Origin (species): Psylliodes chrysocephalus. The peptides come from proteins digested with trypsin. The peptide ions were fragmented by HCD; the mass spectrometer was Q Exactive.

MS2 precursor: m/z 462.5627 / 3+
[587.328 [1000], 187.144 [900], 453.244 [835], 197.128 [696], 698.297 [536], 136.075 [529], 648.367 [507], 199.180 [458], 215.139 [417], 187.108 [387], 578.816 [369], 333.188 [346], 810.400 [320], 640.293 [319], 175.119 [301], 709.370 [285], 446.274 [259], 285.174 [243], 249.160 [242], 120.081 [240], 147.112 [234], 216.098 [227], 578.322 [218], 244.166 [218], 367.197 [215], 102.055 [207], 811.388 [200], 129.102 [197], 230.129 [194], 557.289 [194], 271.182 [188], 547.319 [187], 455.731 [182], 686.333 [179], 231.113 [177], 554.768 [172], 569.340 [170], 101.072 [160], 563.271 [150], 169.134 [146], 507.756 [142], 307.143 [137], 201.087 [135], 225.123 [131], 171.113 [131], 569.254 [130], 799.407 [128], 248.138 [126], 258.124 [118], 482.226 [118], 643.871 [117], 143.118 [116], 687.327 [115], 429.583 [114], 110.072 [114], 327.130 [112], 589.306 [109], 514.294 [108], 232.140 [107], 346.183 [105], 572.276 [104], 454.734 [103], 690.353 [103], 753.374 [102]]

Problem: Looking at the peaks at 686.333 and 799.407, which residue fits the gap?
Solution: The gap is 113.074, which matches leucine or isoleucine (L/I), residue mass 113.084.

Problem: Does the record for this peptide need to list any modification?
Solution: Yes. Modification(s): carbamidomethylation on C10.

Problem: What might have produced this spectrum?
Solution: ELESQIELHC(cam)K
Estimated confidence: high
Lower-ranked matches: none close

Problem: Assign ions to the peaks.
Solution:
101.072 imm Q
102.055 a1
110.072 imm H
129.102 y1-H2O
147.112 y1
215.139 a2
225.123 b2-H2O
307.143 y2
455.731 y7-NH3^2
507.756 y8^2
557.289 y4
563.271 y9-H2O^2
569.254 b5-H2O
572.276 y9^2
686.333 y5
799.407 y6
811.388 b7-H2O

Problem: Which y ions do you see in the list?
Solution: y1, y2, y4, y5, y6, y8 and y9.

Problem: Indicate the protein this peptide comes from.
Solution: Myosin heavy chain, non-muscle (PSYICH_LOCUS2261, A0A9P0CKH4), residues 1637 to 1647.

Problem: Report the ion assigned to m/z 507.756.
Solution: You are looking at y8^2 at m/z 507.756, which corresponds to the last 8 residues (SQIELHCK), charge 2+.

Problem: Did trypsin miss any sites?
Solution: No.